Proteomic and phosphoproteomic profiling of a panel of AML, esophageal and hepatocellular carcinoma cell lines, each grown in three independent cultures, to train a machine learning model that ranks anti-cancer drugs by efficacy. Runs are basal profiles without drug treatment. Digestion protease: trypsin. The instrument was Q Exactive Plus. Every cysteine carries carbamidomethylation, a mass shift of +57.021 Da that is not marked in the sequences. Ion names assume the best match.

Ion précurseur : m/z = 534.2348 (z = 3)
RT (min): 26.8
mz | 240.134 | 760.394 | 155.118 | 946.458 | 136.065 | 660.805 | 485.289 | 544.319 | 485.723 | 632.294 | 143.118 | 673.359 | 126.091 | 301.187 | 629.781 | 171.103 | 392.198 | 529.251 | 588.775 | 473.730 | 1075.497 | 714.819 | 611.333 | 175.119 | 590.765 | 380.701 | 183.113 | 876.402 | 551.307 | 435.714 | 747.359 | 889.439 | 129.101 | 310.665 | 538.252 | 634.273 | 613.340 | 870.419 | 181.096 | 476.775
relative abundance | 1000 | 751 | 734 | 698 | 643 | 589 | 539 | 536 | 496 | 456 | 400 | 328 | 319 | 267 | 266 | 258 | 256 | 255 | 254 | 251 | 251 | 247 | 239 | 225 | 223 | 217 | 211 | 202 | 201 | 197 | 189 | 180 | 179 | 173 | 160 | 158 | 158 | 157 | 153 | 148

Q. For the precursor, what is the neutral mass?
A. First m/z − 1.00728, then × 3: 1599.683 Da.

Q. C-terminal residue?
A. Residue: lysine (K).

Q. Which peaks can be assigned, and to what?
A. 301.187 is y3 | 544.319 is y5 | 673.359 is y6 | 760.394 is y7 | 380.701 is y7^2+ | 889.439 is y8 | 946.458 is y9 | 473.730 is y9^2+ | 1075.497 is y10 | 538.252 is y10^2+ | 588.775 is y11^2+ | 632.294 is y12^2+ | 660.805 is y13^2+ | 129.101 is y1-H2O | 529.251 is y10-H2O^2+ | 183.113 is b2-H3PO4 | 240.134 is b3-H3PO4

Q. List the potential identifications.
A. {"S(+79.97)LGSTEGESESRPGK": "confident"}